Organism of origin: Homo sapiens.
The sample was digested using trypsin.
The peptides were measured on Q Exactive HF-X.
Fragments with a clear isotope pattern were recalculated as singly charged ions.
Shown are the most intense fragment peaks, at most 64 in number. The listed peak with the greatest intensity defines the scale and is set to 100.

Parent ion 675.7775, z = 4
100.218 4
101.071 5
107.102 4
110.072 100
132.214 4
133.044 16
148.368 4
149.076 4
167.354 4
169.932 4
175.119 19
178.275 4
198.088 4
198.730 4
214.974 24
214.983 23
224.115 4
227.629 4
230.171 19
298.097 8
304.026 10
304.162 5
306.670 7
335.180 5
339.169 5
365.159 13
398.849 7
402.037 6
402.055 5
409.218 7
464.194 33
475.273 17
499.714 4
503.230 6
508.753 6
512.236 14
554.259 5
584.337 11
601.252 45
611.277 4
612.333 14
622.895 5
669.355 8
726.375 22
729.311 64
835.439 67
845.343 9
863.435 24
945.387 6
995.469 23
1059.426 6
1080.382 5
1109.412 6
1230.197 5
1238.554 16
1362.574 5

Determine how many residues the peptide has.
The peptide has 22 residues.

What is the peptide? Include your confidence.
[TMT6plex]-STGHGGHC[Carbamidomethyl]TNC[Carbamidomethyl]QDNTDGAHC[Carbamidomethyl]ER [0.99]

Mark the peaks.
110.072 = imm. H | 835.439 = a7 | 729.311 = y6 | 601.252 = y4 | 464.194 = y3 | 863.435 = b7 | 726.375 = b6 | 175.119 = y1 | 230.171 = intact tag | 475.273 = b3 | 133.044 = imm. C(cam) | 1238.554 = b10 | 612.333 = b4 | 512.236 = b8 2+ | 365.159 = y6 2+ | 584.337 = a4 | 669.355 = b5 | 298.097 = int(HC[Carbamidomethyl]) | 306.670 = b4 2+ | 1059.426 = y9 | 503.230 = b8-H2O 2+ | 945.387 = y8 | 304.162 = y2 | 101.071 = imm. Q | 335.180 = b5 2+

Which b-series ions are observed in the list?
b3, b4, b5, b6, b7, b8 and b10.

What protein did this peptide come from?
Laminin subunit gamma-1 (LAMC1, P11047), residues 360 to 381.

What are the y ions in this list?
y1, y2, y3, y4, y6, y8 and y9.

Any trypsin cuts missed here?
It has none.